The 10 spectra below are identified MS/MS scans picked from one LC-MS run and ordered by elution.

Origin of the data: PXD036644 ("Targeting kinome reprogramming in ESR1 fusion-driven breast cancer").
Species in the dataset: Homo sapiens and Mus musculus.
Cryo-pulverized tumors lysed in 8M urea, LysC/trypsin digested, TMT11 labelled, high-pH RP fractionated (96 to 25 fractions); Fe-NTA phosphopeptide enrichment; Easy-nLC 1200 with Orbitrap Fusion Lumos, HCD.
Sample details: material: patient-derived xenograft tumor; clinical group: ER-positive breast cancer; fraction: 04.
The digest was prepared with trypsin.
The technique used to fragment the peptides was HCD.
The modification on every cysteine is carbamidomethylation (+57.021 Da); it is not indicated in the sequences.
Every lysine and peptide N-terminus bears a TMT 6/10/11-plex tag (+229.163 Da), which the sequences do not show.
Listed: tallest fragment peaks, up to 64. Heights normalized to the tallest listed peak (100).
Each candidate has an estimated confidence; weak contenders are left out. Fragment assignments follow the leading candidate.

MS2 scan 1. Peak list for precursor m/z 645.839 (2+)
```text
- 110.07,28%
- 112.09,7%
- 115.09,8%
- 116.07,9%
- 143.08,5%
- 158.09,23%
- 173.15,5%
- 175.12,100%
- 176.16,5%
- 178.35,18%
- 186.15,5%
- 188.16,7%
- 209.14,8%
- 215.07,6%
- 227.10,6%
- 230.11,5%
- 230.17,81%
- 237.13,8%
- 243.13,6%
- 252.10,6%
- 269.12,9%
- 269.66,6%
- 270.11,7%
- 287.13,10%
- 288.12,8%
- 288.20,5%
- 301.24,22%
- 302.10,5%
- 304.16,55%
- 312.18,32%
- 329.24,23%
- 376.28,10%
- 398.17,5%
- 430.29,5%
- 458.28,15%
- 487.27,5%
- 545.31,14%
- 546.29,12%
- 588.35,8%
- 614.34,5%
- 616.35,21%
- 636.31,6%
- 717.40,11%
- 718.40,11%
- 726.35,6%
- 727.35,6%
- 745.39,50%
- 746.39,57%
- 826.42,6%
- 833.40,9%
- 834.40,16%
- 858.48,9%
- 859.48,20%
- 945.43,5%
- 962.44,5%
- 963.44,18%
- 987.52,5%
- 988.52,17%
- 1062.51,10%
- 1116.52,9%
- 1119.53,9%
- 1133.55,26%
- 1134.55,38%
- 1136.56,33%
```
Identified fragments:
- 175.12: y1
- 304.16: y2
- 546.29: y4
- 833.40: y7
- 962.44: y8
- 329.24: b1
- 458.28: b2
- 545.31: b3
- 616.35: b4
- 745.39: b5
- 858.48: b6
- 987.52: b7
- 158.09: y1-NH3
- 287.13: y2-NH3
- 301.24: a1
- 430.29: a2
- 588.35: a4
- 717.40: a5
- 270.11: int ESA-H2O
- 288.12: int ESA
- 112.09: R-NH3 immonium
- 230.17: cleaved tag
Sequence: VESAEIEER (0.99)
Bond coverage: 8 of 8

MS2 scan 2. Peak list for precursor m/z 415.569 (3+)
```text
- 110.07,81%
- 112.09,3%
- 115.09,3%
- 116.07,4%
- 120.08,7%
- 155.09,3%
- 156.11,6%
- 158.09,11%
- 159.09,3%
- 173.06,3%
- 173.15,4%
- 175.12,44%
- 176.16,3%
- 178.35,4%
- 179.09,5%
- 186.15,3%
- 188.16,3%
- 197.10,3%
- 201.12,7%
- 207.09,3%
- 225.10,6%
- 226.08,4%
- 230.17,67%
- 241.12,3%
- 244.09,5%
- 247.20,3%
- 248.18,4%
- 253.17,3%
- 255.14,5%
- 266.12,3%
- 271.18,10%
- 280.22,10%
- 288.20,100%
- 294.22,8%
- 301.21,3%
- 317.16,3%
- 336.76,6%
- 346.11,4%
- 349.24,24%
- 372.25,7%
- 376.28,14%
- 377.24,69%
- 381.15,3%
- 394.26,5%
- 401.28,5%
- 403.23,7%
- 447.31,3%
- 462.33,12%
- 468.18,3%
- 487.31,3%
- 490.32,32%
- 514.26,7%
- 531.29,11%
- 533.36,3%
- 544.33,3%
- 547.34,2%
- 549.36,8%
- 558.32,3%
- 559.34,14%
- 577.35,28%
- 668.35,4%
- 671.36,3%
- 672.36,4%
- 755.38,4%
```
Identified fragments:
- 175.12: y1
- 288.20: y2
- 403.23: y3
- 531.29: y4
- 668.35: y5
- 755.38: y6
- 377.24: b1
- 490.32: b2
- 577.35: b3
- 158.09: y1-NH3
- 271.18: y2-NH3
- 514.26: y4-NH3
- 559.34: b3-H2O
- 349.24: a1
- 462.33: a2
- 549.36: a3
- 197.10: int SH-CO
- 201.12: int IS
- 207.09: int SH-H2O
- 225.10: int SH
- 244.09: int QD
- 266.12: int HQ
- 381.15: int HQD
- 468.18: int SHQD
- 110.07: H immonium
- 112.09: R-NH3 immonium
- 120.08: F immonium
- 230.17: cleaved tag
Sequence: FISHQDIR (0.99)
Bond coverage: 7 of 7

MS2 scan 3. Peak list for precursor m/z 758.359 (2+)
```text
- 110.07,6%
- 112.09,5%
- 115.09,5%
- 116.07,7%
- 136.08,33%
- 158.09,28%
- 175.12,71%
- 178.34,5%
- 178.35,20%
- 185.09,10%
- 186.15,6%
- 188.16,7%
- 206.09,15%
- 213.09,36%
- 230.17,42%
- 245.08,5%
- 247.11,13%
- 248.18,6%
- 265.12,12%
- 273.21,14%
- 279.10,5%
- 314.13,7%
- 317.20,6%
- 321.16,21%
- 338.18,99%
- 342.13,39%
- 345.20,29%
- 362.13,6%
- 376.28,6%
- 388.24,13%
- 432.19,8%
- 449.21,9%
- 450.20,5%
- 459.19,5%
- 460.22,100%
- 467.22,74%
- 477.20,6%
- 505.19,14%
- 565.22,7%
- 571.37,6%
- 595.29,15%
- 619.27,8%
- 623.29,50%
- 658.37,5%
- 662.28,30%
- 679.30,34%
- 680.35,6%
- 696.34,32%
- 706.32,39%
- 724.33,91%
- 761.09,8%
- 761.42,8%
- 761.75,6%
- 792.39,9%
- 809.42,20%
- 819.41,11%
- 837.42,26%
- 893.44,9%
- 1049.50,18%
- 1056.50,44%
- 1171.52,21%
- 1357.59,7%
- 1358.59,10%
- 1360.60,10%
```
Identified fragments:
- 175.12: y1
- 338.18: y2
- 467.22: y3
- 679.30: y5
- 792.39: y6
- 893.44: y7
- 1056.50: y8
- 1171.52: y9
- 345.20: b1
- 460.22: b2
- 623.29: b3
- 724.33: b4
- 837.42: b5
- 1049.50: b7
- 158.09: y1-NH3
- 321.16: y2-NH3
- 449.21: y3-H2O
- 450.20: y3-NH3
- 565.22: y4-NH3
- 662.28: y5-NH3
- 706.32: b4-H2O
- 819.41: b5-H2O
- 317.20: a1
- 595.29: a3
- 696.34: a4
- 809.42: a5
- 185.09: int PD-CO
- 213.09: int PD
- 245.08: int DE
- 247.11: int YT-H2O
- 265.12: int YT
- 279.10: int DY
- 342.13: int PDE
- 505.19: int PDEY
- 112.09: R-NH3 immonium
- 136.08: Y immonium
- 230.17: cleaved tag
Sequence: DDYTIPDEYR (0.99)
Bond coverage: 8 of 9

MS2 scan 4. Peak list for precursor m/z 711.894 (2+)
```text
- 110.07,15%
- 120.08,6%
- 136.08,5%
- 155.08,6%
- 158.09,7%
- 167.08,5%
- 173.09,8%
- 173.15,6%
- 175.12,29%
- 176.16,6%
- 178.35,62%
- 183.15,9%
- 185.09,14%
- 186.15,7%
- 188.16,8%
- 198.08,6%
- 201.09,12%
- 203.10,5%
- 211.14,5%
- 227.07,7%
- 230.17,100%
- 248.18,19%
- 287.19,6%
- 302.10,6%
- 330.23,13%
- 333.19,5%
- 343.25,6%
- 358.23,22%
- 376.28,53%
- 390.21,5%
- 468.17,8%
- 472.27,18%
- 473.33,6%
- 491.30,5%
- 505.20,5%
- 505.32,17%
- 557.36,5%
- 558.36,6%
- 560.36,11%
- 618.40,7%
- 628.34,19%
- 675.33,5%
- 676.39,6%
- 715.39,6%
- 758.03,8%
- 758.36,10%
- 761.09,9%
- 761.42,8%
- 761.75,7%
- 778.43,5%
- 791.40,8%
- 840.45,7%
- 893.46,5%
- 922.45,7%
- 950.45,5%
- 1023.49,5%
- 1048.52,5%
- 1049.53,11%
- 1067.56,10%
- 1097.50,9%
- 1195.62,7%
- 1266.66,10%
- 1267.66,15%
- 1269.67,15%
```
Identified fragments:
- 376.28: y1
- 358.23: b1
- 675.33: b4
- 1048.52: y7-NH3
- 330.23: a1
- 230.17: cleaved tag
Sequence: QMEGICVK (0.90)
Bond coverage: 3 of 7

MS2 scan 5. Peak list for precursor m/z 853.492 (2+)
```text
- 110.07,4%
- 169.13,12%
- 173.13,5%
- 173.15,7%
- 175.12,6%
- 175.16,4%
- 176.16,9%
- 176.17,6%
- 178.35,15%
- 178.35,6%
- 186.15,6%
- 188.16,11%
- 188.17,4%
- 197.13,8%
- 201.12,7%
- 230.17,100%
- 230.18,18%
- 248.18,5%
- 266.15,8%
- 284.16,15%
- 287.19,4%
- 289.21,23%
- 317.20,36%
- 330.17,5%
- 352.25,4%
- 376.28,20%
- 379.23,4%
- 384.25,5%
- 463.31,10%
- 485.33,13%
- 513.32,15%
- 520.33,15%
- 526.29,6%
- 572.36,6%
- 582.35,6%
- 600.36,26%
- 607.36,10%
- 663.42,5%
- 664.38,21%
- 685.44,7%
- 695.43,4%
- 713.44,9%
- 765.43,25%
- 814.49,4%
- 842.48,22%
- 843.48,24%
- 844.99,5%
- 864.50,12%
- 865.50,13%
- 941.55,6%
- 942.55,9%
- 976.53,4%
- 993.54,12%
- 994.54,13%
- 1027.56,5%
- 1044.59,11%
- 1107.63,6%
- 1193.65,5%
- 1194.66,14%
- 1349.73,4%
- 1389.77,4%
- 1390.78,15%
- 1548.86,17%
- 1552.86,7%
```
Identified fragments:
- 376.28: y1
- 463.31: y2
- 520.33: y3
- 607.36: y4
- 664.38: y5
- 765.43: y6
- 864.50: y7
- 993.54: y8
- 1193.65: y10
- 1389.77: y12
- 317.20: b1
- 513.32: b3
- 600.36: b4
- 713.44: b5
- 842.48: b6
- 941.55: b7
- 582.35: b4-H2O
- 695.43: b5-H2O
- 289.21: a1
- 485.33: a3
- 572.36: a4
- 685.44: a5
- 814.49: a6
- 169.13: int PV-CO
- 173.13: int SI-CO
- 197.13: int PV
- 201.12: int SI
- 266.15: int PVS-H2O
- 284.16: int PVS
- 330.17: int SIE
- 526.29: int PVSIE
- 230.17: cleaved tag
- 994.54: y8 13C
Sequence: SPVSIEVTGSGSK (0.99)
Bond coverage: 11 of 12

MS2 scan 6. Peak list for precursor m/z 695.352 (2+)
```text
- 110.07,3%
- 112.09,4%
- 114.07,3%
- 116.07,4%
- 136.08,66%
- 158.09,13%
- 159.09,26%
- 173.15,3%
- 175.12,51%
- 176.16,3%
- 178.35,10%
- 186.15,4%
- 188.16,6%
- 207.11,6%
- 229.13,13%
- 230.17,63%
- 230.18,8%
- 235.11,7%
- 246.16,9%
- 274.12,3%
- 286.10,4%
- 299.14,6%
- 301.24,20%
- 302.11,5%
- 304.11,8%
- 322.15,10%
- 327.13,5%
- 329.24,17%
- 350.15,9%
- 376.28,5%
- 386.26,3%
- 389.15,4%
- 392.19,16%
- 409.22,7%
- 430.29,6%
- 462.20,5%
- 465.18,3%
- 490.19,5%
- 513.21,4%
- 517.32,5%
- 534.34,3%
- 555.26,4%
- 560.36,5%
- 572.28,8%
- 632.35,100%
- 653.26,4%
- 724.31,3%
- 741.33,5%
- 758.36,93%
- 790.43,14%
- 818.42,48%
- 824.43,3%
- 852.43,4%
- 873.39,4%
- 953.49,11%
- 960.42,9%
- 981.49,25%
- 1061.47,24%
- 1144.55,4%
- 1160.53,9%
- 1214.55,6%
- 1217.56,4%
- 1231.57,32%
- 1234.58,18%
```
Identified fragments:
- 175.12: y1
- 246.16: y2
- 409.22: y3
- 572.28: y4
- 758.36: y5
- 873.39: y6
- 960.42: y7
- 1061.47: y8
- 329.24: b1
- 430.29: b2
- 517.32: b3
- 632.35: b4
- 818.42: b5
- 981.49: b6
- 1144.55: b7
- 158.09: y1-NH3
- 229.13: y2-NH3
- 392.19: y3-NH3
- 555.26: y4-NH3
- 741.33: y5-NH3
- 301.24: a1
- 790.43: a5
- 953.49: a6
- 207.11: int YA-CO
- 235.11: int YA
- 274.12: int DW-CO
- 286.10: int TSD-H2O
- 299.14: int YY-CO
- 302.11: int DW
- 304.11: int TSD
- 322.15: int WY-CO
- 327.13: int YY
- 350.15: int WY
- 389.15: int SDW
- 465.18: int DWY
- 490.19: int TSDW
- 513.21: int WYY
- 112.09: R-NH3 immonium
- 136.08: Y immonium
- 159.09: W immonium
- 230.17: cleaved tag
Sequence: VTSDWYYAR (0.99)
Bond coverage: 8 of 8

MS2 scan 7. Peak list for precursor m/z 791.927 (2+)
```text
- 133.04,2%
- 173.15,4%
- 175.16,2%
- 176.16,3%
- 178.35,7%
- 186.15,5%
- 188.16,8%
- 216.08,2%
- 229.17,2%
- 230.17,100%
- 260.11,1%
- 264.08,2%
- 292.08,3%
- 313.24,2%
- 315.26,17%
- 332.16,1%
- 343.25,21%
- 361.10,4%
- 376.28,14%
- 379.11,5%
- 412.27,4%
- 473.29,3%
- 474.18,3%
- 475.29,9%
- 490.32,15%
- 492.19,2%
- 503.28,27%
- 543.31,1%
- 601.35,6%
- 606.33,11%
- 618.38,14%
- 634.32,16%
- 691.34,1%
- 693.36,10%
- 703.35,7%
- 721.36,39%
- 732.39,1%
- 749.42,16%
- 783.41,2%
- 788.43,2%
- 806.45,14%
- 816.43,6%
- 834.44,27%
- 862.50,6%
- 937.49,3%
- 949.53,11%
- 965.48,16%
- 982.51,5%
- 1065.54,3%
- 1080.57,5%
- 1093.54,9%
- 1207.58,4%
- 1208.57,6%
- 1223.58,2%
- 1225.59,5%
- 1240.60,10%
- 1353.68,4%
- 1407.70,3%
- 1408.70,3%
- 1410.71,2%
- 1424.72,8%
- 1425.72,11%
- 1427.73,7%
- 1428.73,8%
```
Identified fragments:
- 376.28: y1
- 490.32: y2
- 618.38: y3
- 749.42: y4
- 862.50: y5
- 949.53: y6
- 1080.57: y7
- 1240.60: y8
- 343.25: b1
- 503.28: b2
- 634.32: b3
- 721.36: b4
- 834.44: b5
- 965.48: b6
- 1093.54: b7
- 1207.58: b8
- 473.29: y2-NH3
- 601.35: y3-NH3
- 732.39: y4-NH3
- 1223.58: y8-NH3
- 703.35: b4-H2O
- 816.43: b5-H2O
- 315.26: a1
- 475.29: a2
- 606.33: a3
- 693.36: a4
- 806.45: a5
- 937.49: a6
- 1065.54: a7
- 783.41: precursor-NH3^2
- 260.11: int MQ
- 264.08: int CM-CO
- 292.08: int CM
- 332.16: int MSL
- 361.10: int CMS-H2O
- 379.11: int CMS
- 492.19: int CMSL
- 133.04: C(cam) immonium
- 230.17: cleaved tag
Sequence: LCMSLMQNK (0.99)
Bond coverage: 8 of 8

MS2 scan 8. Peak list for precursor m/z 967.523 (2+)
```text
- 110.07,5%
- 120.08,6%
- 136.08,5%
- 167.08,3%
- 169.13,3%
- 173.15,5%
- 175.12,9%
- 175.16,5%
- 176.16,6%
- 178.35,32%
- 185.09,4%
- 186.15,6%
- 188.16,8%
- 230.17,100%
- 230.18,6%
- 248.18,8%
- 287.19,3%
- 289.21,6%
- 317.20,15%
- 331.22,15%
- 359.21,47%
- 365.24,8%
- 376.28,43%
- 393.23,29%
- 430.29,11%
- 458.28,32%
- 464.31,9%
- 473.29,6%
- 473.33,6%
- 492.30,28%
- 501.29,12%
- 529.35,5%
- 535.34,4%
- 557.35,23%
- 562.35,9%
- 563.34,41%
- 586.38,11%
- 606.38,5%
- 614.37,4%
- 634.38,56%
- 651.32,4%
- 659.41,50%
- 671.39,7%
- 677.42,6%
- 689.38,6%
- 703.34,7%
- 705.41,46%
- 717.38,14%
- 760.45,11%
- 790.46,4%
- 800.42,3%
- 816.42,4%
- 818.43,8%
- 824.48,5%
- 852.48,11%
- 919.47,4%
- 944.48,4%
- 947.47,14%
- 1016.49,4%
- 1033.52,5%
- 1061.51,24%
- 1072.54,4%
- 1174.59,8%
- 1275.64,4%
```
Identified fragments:
- 376.28: y1
- 562.35: y2
- 659.41: y3
- 760.45: y4
- 359.21: b1
- 458.28: b2
- 557.35: b3
- 717.38: b4
- 818.43: b5
- 947.47: b6
- 1061.51: b7
- 1174.59: b8
- 1275.64: b9
- 800.42: b5-H2O
- 331.22: a1
- 430.29: a2
- 529.35: a3
- 689.38: a4
- 919.47: a6
- 1033.52: a7
- 230.17: cleaved tag
Sequence: EVVCTENLTPWK (0.99)
Bond coverage: 11 of 11

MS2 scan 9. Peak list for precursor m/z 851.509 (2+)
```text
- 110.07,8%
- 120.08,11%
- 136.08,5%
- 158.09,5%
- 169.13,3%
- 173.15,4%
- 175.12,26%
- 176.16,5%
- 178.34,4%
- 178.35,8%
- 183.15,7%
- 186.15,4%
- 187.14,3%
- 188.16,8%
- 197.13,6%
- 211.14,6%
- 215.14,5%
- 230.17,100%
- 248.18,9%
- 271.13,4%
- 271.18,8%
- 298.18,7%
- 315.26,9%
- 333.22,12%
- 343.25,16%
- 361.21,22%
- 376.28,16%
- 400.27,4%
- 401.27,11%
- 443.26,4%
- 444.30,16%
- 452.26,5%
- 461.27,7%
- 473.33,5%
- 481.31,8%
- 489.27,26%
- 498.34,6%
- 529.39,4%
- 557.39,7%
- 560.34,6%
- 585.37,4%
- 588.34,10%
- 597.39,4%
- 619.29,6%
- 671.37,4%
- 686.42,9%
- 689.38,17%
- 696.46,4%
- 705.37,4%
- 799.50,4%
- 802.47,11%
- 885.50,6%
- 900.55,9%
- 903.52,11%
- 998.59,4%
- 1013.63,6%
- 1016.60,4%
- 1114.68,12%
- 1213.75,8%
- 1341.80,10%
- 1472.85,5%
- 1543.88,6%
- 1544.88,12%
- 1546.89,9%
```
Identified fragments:
- 175.12: y1
- 498.34: y4
- 585.37: y5
- 686.42: y6
- 799.50: y7
- 900.55: y8
- 1013.63: y9
- 1114.68: y10
- 1213.75: y11
- 1341.80: y12
- 361.21: b1
- 489.27: b2
- 588.34: b3
- 689.38: b4
- 802.47: b5
- 903.52: b6
- 1016.60: b7
- 158.09: y1-NH3
- 271.18: y2-NH3
- 481.31: y4-NH3
- 671.37: b4-H2O
- 885.50: b6-H2O
- 998.59: b7-H2O
- 333.22: a1
- 461.27: a2
- 560.34: a3
- 183.15: int PI-CO
- 187.14: int TI-CO
- 197.13: int TI-H2O
- 211.14: int PI
- 215.14: int TI
- 298.18: int SPI
- 230.17: cleaved tag
Sequence: MQVTITLTSPIIR (0.99)
Bond coverage: 10 of 12

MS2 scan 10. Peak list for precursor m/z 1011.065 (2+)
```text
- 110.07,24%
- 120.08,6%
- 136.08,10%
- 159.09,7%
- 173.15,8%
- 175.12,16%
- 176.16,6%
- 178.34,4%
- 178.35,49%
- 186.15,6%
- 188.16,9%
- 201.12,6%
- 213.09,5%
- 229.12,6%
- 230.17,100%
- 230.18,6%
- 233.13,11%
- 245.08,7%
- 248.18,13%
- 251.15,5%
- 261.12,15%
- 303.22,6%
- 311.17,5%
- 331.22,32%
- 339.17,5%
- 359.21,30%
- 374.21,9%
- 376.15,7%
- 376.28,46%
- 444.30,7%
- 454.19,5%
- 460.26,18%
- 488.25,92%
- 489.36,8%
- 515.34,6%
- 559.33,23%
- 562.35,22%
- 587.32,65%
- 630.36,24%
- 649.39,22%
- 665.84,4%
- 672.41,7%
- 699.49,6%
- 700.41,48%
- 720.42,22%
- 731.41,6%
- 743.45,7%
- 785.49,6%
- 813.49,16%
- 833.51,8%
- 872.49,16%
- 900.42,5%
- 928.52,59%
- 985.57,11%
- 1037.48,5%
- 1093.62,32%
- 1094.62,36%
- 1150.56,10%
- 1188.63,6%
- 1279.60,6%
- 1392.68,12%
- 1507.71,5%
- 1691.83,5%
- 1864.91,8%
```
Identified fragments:
- 376.28: y1
- 562.35: y2
- 649.39: y3
- 720.42: y4
- 833.51: y5
- 1093.62: y7
- 359.21: b1
- 488.25: b2
- 587.32: b3
- 700.41: b4
- 813.49: b5
- 928.52: b6
- 1188.63: b8
- 331.22: a1
- 460.26: a2
- 559.33: a3
- 672.41: a4
- 785.49: a5
- 201.12: int EV-CO
- 213.09: int DP
- 229.12: int EV
- 233.13: int PY-CO
- 261.12: int PY
- 374.21: int PYI
- 376.15: int DPY
- 136.08: Y immonium
- 159.09: W immonium
- 230.17: cleaved tag
- 1094.62: y7 13C
Sequence: EEVLLDPYIASWK (0.99)
Bond coverage: 11 of 12